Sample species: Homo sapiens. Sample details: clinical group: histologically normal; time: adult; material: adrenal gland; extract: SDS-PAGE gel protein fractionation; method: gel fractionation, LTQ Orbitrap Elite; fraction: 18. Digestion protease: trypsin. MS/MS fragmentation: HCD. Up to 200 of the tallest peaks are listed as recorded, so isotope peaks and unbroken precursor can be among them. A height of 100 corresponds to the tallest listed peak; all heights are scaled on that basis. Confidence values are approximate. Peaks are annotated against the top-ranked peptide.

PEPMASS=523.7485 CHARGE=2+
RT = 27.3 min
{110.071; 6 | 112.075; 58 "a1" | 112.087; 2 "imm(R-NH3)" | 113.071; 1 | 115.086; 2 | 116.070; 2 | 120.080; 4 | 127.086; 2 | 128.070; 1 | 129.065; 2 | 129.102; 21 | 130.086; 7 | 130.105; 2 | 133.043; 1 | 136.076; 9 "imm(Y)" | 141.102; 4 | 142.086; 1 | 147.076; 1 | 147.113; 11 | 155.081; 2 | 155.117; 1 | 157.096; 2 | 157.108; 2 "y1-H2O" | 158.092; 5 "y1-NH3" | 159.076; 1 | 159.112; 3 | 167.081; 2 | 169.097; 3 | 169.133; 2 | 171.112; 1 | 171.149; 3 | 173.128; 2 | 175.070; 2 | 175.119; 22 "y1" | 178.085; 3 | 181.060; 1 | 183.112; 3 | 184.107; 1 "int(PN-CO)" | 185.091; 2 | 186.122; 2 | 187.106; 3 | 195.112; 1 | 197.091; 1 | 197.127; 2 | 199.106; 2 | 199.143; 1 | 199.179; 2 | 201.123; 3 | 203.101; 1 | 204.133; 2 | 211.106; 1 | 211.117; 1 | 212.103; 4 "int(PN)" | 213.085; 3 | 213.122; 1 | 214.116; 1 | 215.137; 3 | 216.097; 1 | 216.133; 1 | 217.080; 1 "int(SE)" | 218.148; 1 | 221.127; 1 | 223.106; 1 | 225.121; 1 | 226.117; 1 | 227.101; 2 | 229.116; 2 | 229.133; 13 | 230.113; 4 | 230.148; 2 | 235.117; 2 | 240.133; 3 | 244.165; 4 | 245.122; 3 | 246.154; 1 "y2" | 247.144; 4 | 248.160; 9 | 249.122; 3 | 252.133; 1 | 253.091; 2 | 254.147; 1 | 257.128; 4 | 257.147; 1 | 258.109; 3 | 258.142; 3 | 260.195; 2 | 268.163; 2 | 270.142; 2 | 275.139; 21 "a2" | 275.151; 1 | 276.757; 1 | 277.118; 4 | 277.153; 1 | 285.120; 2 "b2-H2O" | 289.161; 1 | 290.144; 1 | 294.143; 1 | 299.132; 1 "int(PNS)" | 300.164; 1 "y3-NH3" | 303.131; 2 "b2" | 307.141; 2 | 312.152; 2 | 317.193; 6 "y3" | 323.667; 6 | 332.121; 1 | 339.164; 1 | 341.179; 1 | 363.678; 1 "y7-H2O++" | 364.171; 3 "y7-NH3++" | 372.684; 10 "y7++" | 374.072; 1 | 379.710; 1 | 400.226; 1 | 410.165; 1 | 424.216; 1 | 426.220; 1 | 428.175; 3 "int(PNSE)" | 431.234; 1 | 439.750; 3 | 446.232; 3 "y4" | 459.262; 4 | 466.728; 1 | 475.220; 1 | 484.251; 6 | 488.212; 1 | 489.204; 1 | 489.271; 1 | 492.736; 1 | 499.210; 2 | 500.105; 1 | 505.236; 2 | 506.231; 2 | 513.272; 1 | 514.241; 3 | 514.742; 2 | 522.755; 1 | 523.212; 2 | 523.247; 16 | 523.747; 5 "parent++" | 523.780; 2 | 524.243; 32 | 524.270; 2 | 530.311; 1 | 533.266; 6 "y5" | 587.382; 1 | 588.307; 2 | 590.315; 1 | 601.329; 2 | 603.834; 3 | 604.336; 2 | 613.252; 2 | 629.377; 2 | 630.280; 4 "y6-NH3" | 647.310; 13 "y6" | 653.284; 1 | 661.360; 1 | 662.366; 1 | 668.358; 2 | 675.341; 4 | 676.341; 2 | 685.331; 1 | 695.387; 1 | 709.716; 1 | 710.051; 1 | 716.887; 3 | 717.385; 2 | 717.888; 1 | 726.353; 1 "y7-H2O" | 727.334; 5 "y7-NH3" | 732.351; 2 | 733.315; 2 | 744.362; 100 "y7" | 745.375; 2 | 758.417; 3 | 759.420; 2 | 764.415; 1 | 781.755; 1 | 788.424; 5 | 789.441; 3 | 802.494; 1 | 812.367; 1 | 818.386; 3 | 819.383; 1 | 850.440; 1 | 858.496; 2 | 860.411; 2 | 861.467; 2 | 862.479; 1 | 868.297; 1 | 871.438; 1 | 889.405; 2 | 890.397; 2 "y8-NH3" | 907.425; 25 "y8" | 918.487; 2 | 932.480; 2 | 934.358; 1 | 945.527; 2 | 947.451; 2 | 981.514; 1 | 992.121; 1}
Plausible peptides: {"[+42.0106]-PYPNSEAAR": "near certain, 99%"}
Mods: acetylation on the N-terminus | Formula: C45H67N13O16 | Monoisotopic mass: 1045.4829 Da | Precursor error: -0.4 ppm | Backbone bonds with an ion: 8 of 8 | Protein: Cytochrome c1, heme protein, mitochondrial (CYC1, P08574) | Measured neutral mass: 1045.482 Da | Order not fixed by the main ion series: none